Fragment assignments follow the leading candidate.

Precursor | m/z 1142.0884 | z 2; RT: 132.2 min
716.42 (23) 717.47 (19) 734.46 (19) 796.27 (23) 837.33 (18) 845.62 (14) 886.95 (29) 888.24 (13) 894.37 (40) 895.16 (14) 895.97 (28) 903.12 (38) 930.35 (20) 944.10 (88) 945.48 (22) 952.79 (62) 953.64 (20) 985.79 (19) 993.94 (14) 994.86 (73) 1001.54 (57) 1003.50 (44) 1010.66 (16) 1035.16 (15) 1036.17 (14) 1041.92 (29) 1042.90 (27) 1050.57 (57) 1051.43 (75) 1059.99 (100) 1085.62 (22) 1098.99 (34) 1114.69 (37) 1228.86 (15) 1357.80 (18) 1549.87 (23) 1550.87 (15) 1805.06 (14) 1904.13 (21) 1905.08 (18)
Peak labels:
- 716.42: b7-H2O
- 734.46: b7
- 903.12: b17 2+
- 952.79: b18 2+
- 1001.54: b10
- 1035.16: y19 2+
- 1114.69: b11
- 1228.86: b12
- 1357.80: b13
- 1549.87: y14
- 1550.87: y14 isotope
- 1805.06: b17
- 1904.13: b18
- 1905.08: b18 isotope
ID: DVPHLTAPIGINEGENFVTIF [0.99]
Modified residues: none; Molecular formula: C105H159N25O32; Share of listed intensity explained: 30%; Backbone bonds with an ion: 8 of 20; Neutral mass: 2282.162 Da

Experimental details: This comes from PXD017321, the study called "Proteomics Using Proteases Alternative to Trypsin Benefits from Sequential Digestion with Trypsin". Organism: Schizosaccharomyces pombe OY26. Sample conditions: strain: oy26; material: whole cell lysate; extract: in-gel digest with AspN. Cleaved with Asp-N. Spectra were acquired by CID fragmentation; the instrument was LTQ Orbitrap Elite. Low-resolution MS/MS; allow 0.5 m/z on fragment masses.